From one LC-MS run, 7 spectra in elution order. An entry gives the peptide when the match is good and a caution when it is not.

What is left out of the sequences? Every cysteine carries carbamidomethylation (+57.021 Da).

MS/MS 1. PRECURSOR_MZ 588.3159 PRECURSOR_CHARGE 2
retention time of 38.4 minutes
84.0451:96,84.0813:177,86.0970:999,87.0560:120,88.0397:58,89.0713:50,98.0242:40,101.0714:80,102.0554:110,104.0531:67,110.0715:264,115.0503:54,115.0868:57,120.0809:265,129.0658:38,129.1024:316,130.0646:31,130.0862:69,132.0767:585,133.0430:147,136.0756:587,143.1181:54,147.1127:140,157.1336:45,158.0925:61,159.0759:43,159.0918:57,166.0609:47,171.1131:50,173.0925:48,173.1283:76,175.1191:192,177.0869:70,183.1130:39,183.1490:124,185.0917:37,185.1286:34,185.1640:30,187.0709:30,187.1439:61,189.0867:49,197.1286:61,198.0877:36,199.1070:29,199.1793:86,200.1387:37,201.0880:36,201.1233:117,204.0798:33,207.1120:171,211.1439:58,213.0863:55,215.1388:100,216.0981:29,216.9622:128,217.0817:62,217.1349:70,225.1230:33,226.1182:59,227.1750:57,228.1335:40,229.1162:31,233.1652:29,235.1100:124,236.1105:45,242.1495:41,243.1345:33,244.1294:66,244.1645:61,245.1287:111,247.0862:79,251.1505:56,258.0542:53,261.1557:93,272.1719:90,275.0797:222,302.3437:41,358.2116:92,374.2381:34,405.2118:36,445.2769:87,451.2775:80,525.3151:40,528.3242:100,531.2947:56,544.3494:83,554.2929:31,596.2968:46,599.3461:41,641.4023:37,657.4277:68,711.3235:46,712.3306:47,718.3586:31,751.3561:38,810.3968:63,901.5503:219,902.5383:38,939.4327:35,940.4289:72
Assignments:
147.1127	y1+ +K
261.1557	y2+ +N
374.2381	y3+ +L
445.2769	y4+ +A
544.3494	y5+ +V
657.4277	y6+ +I
901.5503	y8+ +PF
451.2775	y8++
531.2947	y9++ +C
275.0797	b2+ +NC
129.1024	y1-H2O+
130.0862	y1-NH3+
244.1294	y2-NH3+
258.0542	b2-NH3+
87.0560	a1+
247.0862	a2+
358.2116	internal PFI
641.4023	internal PFIVAL
84.0813	immonium K-NH3
86.0970	immonium L/I
120.0809	immonium F
133.0430	immonium C(cam)
Interpretation: NCPFIVALNK 99%

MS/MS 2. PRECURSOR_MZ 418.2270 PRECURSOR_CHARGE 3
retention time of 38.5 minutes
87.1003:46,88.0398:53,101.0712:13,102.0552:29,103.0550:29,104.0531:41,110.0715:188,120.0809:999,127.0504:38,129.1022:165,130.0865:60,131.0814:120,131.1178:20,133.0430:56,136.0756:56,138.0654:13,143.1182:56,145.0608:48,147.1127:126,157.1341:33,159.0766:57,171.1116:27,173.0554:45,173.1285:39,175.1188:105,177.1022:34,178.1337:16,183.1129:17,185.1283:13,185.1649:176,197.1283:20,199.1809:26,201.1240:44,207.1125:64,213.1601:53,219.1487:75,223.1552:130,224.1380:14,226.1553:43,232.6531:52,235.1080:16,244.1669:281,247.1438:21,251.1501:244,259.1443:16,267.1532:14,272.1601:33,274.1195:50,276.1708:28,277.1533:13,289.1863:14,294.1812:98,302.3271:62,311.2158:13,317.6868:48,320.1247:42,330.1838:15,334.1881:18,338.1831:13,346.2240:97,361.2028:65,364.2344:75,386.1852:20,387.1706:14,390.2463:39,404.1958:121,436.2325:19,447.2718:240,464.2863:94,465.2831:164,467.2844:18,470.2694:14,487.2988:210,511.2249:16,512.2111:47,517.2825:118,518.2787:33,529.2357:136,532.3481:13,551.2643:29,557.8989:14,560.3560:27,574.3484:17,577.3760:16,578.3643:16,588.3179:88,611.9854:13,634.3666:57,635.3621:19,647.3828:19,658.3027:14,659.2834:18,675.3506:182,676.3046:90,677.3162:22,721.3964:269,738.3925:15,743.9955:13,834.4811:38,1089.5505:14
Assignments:
175.1188	y1+ +R
390.2463	y3+ +SK
487.2988	y4+ +P
634.3666	y5+ +F
317.6868	y5++
721.3964	y6+ +S
361.2028	y6++
834.4811	y7+ +I
173.0554	b2+ +DG
320.1247	b3+ +F
470.2694	y4-NH3+
88.0398	a1+
145.0608	a2+
120.0809	immonium F
Interpretation: DGFVISFPSKR 99%
Further peaks fit a co-eluting peptide: HLLTISALCPK, charge 3, m/z 418.24; its peaks: y1+ 147.1127, y2+ 244.1669, b2+ 251.1501, b3+ 364.2344, y3+ 404.1958, b4+ 465.2831, y4+ 517.2825, b5+ 578.3643, y5+ 588.3179, y6+ 675.3506

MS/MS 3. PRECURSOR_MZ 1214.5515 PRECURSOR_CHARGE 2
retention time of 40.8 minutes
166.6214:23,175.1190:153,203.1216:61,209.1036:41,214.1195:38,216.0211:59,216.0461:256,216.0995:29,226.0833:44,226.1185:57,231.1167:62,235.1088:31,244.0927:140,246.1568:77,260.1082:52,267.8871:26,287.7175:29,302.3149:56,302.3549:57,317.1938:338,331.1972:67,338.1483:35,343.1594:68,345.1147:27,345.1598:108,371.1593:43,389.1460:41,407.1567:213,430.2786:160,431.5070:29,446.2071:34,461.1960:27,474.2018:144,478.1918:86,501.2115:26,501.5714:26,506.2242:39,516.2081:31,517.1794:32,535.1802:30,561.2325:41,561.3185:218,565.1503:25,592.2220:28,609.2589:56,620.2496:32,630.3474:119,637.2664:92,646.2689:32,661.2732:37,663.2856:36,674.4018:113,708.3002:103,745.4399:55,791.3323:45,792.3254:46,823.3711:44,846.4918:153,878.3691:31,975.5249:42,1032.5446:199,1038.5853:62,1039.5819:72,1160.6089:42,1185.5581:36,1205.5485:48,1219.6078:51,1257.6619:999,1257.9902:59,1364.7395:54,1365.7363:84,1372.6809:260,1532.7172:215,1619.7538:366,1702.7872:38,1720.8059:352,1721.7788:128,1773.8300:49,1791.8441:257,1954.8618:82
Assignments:
175.1190	y1+ +R
246.1568	y2+ +A
317.1938	y3+ +A
430.2786	y4+ +I
561.3185	y5+ +M
674.4018	y6+ +L
745.4399	y7+ +A
846.4918	y8+ +T
975.5249	y9+ +E
1032.5446	y10+ +G
1160.6089	y11+ +Q
1257.6619	y12+ +P
1372.6809	y13+ +D
1532.7172	y14+ +C
1619.7538	y15+ +S
1720.8059	y16+ +T
1791.8441	y17+ +A
231.1167	b2+ +MV
345.1598	b3+ +N
474.2018	b4+ +E
637.2664	b5+ +Y
708.3002	b6+ +A
1702.7872	y16-H2O+
1773.8300	y17-H2O+
791.3323	b7-H2O+
792.3254	b7-NH3+
878.3691	b8-H2O+
203.1216	a2+
446.2071	a4+
1205.5485	precursor-H2O++
214.1195	internal VN
216.0995	internal NE-CO
226.0833	internal NE-H2O
226.1185	internal PQ
235.1088	internal YA
244.0927	internal NE
343.1594	internal VNE
389.1460	internal NEY-H2O
407.1567	internal NEY
478.1918	internal NEYA
506.2242	internal VNEY
Interpretation: MVNEYATSCDPQGETALMIAAR 99%

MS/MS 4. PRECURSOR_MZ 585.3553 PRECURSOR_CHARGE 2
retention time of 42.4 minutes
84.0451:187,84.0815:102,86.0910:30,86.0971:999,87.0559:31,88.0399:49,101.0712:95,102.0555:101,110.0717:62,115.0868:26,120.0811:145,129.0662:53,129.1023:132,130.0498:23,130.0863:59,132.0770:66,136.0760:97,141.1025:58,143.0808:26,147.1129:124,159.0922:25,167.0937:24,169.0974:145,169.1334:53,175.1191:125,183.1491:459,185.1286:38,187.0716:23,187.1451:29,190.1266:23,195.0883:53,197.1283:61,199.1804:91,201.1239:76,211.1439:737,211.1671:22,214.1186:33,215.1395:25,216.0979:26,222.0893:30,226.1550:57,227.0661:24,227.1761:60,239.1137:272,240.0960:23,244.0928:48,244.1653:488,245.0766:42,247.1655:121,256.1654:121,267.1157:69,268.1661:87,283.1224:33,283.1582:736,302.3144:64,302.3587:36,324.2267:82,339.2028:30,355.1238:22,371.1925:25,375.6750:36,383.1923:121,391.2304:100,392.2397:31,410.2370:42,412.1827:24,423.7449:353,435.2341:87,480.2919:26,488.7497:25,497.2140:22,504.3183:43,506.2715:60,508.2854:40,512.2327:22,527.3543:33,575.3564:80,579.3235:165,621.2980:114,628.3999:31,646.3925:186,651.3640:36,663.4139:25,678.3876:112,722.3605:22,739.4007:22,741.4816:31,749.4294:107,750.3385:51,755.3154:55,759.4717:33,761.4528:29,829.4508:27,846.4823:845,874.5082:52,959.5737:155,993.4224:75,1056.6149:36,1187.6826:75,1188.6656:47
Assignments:
175.1191	y1+ +R
508.2854	y4+ +AVY
579.3235	y5+ +A
678.3876	y6+ +V
749.4294	y7+ +A
846.4823	y8+ +P
423.7449	y8++
959.5737	y9+ +L
480.2919	y9++
1056.6149	y10+ +P
211.1439	b2+ +LP
324.2267	b3+ +L
829.4508	y8-NH3+
183.1491	a2+
115.0868	internal AA-CO
141.1025	internal PA-CO
143.0808	internal AA
169.0974	internal PA
268.1661	internal PAV
339.2028	internal PAVA
410.2370	internal PAVAA
86.0971	immonium L/I
136.0760	immonium Y
Interpretation: LPLPAVAAVYR 99%
Further peaks fit a co-eluting peptide: THPVADEQDIAALFPK, charge 3, m/z 584.64; its peaks: y1+ 147.1129, b2+ 239.1137, y2+ 244.1653, y3+ 391.2304, b4+ 435.2341, y4+ 504.3183, b5+ 506.2715, y5+ 575.3564, b6+ 621.2980, y6+ 646.3925, b7+ 750.3385, y7+ 759.4717, y8+ 874.5082, b9+ 993.4224

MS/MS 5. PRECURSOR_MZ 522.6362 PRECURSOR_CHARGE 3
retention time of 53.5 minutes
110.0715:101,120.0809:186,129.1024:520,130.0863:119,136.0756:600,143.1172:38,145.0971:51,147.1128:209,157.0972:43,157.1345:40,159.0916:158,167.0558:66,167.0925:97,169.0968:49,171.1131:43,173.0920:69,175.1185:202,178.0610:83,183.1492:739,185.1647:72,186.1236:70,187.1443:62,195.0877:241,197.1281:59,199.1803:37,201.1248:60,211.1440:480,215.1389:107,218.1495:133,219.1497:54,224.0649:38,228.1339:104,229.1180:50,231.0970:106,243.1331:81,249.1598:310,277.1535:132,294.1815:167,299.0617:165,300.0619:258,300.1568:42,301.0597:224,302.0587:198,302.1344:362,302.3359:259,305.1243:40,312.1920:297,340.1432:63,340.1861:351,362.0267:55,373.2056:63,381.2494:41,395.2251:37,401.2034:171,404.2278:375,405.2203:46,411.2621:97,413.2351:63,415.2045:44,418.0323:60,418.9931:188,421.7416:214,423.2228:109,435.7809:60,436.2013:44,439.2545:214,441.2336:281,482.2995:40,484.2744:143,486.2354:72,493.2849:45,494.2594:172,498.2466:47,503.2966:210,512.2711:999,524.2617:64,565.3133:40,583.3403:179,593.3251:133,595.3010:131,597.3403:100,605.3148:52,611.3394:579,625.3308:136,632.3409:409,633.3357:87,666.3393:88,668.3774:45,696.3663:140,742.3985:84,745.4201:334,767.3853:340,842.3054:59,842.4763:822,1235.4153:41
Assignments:
147.1128	y1+ +K
218.1495	y2+ +A
404.2278	y3+ +W
503.2966	y4+ +V
632.3409	y5+ +E
745.4201	y6+ +L
842.4763	y7+ +P
421.7416	y7++
211.1440	b2+ +PI
312.1920	b3+ +T
441.2336	b4+ +E
512.2711	b5+ +A
611.3394	b6+ +V
129.1024	y1-H2O+
130.0863	y1-NH3+
201.1248	y2-NH3+
294.1815	b3-H2O+
423.2228	b4-H2O+
494.2594	b5-H2O+
593.3251	b6-H2O+
183.1492	a2+
484.2744	a5+
583.3403	a6+
143.1172	internal AV-CO
171.1131	internal AV
187.1443	internal IT-CO
197.1281	internal IT-H2O
215.1389	internal IT
229.1180	internal EV
231.0970	internal TE
243.1331	internal LE
300.1568	internal EAV
302.1344	internal TEA
340.1861	internal PLE
381.2494	internal AVIP
401.2034	internal TEAV
439.2545	internal PLEV
486.2354	internal EVWA
625.3308	internal PLEVW
696.3663	internal PLEVWA
159.0916	immonium W
Interpretation: PITEAVIPLEVWAK 99%

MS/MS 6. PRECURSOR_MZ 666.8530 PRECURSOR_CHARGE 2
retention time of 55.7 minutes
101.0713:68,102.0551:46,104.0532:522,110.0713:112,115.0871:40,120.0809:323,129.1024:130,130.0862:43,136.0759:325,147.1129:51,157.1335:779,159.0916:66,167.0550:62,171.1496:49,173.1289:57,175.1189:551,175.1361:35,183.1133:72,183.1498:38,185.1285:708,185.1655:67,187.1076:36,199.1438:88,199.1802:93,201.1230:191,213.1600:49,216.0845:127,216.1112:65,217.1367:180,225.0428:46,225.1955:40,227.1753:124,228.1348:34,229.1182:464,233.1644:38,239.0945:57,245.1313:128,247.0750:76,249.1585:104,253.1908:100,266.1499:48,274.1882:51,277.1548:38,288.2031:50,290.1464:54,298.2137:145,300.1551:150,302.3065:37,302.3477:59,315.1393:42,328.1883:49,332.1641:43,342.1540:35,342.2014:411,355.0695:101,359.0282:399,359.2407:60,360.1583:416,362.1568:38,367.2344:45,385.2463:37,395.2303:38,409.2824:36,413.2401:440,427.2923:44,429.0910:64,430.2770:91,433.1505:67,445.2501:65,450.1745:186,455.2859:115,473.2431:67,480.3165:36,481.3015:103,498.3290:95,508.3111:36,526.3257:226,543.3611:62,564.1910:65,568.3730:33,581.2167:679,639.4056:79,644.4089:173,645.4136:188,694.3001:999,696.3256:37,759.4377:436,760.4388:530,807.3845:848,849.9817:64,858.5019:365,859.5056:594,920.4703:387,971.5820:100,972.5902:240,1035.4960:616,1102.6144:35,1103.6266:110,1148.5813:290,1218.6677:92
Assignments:
175.1189	y1+ +R
290.1464	y2+ +D
450.1745	y3+ +C
581.2167	y4+ +M
694.3001	y5+ +I
807.3845	y6+ +L
920.4703	y7+ +L
1035.4960	y8+ +D
1148.5813	y9+ +L
185.1285	b2+ +AL
298.2137	b3+ +L
413.2401	b4+ +D
526.3257	b5+ +L
639.4056	b6+ +L
433.1505	y3-NH3+
564.1910	y4-NH3+
395.2303	b4-H2O+
508.3111	b5-H2O+
157.1335	a2+
385.2463	a4+
498.3290	a5+
199.1802	internal LL-CO
217.1367	internal IM-CO
227.1753	internal LL
245.1313	internal IM
342.2014	internal LLD
455.2859	internal LLDL
104.0532	immonium M
Interpretation: ALLDLLIMCDR 70%; else ALLDLIIMCDR 30%
The I/L forms fit the peaks equally well.
Further peaks fit a co-eluting peptide: LDMLVDTLAALR, charge 2, m/z 665.87; its peaks: b2+ 229.1182, y2+ 288.2031, y3+ 359.2407, b3+ 360.1583, y4+ 430.2770, b4+ 473.2431, y5+ 543.3611, y6+ 644.4089, y7+ 759.4377, y8+ 858.5019, y9+ 971.5820

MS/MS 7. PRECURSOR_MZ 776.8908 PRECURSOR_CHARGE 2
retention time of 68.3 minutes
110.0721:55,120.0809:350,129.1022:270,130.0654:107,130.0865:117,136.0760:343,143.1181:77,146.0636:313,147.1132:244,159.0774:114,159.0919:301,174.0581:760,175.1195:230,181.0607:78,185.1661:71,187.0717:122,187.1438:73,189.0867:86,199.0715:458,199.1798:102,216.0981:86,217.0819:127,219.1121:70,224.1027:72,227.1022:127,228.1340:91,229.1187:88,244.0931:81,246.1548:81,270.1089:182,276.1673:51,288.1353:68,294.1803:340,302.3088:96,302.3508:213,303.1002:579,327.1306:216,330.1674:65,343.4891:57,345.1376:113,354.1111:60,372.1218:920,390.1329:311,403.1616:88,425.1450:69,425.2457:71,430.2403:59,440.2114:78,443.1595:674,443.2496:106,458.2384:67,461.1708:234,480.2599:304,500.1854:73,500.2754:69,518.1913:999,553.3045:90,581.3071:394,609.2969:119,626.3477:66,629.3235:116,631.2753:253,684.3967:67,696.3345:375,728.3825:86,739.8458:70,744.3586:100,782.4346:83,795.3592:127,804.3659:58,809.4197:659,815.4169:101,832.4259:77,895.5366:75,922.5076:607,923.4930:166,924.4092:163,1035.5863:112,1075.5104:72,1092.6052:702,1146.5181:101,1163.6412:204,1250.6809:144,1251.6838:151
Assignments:
147.1132	y1+ +K
294.1803	y2+ +F
480.2599	y3+ +W
581.3071	y4+ +T
696.3345	y5+ +D
809.4197	y6+ +I
922.5076	y7+ +L
1035.5863	y8+ +L
1092.6052	y9+ +G
1163.6412	y10+ +A
1250.6809	y11+ +S
174.0581	b1+ +[Acetyl]-M
303.1002	b2+ +E
390.1329	b3+ +S
461.1708	b4+ +A
518.1913	b5+ +G
631.2753	b6+ +L
744.3586	b7+ +L
129.1022	y1-H2O+
130.0865	y1-NH3+
372.1218	b3-H2O+
443.1595	b4-H2O+
500.1854	b5-H2O+
146.0636	a1+
159.0774	internal SA
189.0867	internal ES-CO
199.0715	internal ES-H2O
216.0981	internal SAG
217.0819	internal ES
229.1187	internal ID
288.1353	internal TW
330.1674	internal IDT
345.1376	internal ESAG
403.1616	internal DTW
443.2496	internal LIDT
120.0809	immonium F
159.0919	immonium W
1251.6838	y11+ isotope
Interpretation: [Acetyl]-MESAGLLIDTWFK 99%

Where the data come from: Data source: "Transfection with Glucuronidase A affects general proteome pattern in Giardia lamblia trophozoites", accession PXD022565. Sample species: Giardia duodenalis assemblage B. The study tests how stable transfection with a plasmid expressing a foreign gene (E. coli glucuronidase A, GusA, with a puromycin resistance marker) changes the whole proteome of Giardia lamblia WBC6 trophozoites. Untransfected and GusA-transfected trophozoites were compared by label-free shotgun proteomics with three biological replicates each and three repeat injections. Sample conditions: strain: WBC6; material: trophozoites; genotype: wild type (untransfected); medium: modified TYI-S-33. Protease: trypsin. Fragmentation: HCD; instrument: Q Exactive HF.